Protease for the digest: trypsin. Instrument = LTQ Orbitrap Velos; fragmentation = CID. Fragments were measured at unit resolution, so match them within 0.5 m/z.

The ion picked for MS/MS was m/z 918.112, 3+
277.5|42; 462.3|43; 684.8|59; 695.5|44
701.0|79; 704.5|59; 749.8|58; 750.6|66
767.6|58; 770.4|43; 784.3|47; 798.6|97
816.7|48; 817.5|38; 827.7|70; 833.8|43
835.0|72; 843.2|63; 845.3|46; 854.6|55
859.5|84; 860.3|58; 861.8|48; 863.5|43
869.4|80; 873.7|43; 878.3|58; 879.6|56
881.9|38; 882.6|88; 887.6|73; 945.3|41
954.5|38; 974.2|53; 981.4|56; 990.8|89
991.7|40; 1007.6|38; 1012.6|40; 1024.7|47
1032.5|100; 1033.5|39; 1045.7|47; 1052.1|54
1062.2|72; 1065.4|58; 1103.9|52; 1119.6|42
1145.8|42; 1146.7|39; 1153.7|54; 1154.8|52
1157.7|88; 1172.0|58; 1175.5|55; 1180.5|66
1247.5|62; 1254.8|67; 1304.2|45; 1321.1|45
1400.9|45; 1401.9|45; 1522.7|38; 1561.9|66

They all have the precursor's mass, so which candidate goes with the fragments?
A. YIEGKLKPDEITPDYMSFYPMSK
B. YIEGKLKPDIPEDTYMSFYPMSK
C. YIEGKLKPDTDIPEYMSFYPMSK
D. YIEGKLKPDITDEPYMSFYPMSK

YIEGKLKPDIPEDTYMSFYPMSK, choice B. Matched b and y ions stand at 10 for A, 15 for B, 10 for C and 12 for D.

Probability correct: 0.99
Ion assignments: {"462.3": "y4", "704.5": "b6", "749.8": "y12++ or b13++", "798.6": "y13++", "859.5": "y7", "881.9": "b15++", "1145.8": "y19++", "1153.7": "y9", "1157.7": "b10", "1254.8": "b11 or y10"}